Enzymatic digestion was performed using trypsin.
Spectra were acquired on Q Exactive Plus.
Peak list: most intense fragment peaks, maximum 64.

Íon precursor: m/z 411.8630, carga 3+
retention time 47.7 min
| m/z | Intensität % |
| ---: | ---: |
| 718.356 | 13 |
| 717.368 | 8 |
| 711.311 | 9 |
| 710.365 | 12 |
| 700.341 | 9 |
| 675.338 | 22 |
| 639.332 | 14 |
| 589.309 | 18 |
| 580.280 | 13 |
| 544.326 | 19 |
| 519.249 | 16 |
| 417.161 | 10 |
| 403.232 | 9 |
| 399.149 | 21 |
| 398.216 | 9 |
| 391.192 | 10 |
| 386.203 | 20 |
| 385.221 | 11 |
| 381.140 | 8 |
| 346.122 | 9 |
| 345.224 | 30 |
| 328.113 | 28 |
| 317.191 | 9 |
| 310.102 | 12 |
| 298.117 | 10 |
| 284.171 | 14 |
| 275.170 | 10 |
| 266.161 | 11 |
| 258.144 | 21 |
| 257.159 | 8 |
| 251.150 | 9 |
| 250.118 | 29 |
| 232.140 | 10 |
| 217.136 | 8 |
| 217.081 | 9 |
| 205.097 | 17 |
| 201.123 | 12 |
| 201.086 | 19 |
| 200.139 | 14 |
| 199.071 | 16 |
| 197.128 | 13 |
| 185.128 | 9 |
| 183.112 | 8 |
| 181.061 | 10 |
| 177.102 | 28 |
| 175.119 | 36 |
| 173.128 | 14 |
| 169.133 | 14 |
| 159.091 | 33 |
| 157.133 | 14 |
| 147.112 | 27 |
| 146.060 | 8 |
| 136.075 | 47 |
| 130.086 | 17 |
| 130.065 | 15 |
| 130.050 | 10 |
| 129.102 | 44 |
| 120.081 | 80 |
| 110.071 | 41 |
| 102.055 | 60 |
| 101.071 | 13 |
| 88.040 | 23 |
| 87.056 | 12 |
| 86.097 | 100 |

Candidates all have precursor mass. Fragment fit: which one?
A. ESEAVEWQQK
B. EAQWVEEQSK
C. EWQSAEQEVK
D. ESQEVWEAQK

(A)
b and y ion matches: 8 for A, 2 for B, 1 for C and 3 for D.

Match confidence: near certain, 99%
Fragment annotation:
102.055 a(1)
129.102 y(1)-H2O
159.091 W immonium
328.113 b(3)-H2O
147.112 y(1)
258.144 y(2)-NH3
399.149 b(4)-H2O
386.203 y(3)-NH3
589.309 y(4)
130.086 y(1)-NH3
199.071 b(2)-H2O
101.071 Q immonium
718.356 y(5)
385.221 y(3)-H2O
417.161 b(4)
275.170 y(2)
217.081 b(2)
346.122 b(3)
700.341 y(5)-H2O
403.232 y(3)
257.159 y(2)-H2O